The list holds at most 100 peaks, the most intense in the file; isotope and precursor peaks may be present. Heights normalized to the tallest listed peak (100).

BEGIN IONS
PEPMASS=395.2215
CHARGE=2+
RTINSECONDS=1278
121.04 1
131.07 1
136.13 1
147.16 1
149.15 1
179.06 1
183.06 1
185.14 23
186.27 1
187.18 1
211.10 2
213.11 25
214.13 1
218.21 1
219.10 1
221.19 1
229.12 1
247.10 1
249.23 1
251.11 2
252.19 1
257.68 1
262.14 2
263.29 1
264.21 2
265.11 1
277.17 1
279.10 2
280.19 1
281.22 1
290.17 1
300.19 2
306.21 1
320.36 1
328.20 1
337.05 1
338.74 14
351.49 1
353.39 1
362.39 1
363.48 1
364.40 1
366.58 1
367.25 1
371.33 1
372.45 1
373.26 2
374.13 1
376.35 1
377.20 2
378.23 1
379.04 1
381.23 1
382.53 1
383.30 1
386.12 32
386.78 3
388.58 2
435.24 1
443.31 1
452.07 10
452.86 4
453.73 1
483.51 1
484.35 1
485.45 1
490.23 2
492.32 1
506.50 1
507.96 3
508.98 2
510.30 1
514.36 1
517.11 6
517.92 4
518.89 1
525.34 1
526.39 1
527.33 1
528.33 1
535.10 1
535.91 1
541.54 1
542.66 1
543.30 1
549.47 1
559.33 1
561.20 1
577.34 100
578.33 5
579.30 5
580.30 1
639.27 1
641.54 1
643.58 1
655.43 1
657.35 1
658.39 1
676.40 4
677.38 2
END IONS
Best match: LVSVEDK
Conf.: probable, 90%
Mods: none
Theoretical neutral mass: 788.4280 Da
Error: +0.6 ppm
Matched intensity: 70%
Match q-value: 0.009
Protein: Trigger factor (tig, Q180E9)
Taxon: Clostridioides difficile
Neutral mass: 788.428 Da
Order taken from the database: V4-E5, D6-K7
Peak assignments: 185.14 -> a2, 213.11 -> b2, 262.14 -> y2, 338.74 -> y6 2+, 373.26 -> y3-H2O, 374.13 -> y3-H2O M+1, 386.12 -> p-H2O 2+, 490.23 -> y4, 577.34 -> y5, 578.33 -> y5 M+1, 676.40 -> y6, 677.38 -> y6 M+1

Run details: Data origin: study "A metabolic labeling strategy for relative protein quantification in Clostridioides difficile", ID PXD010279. The sample material stems from Clostridioides difficile 630. Sample conditions: strain: 630Δerm; material: cells; extract: cytosolic protein fraction; medium: brain heart infusion (BHI) complex medium; time: late exponential phase; internal standard: 15N-labelled cells grown on 15N-CDCM. Peptides were produced with trypsin as the protease. Tandem mass spectra were obtained on LTQ Orbitrap Velos by means of CID fragmentation. Fragment masses are of low resolution, good to about 0.5 m/z.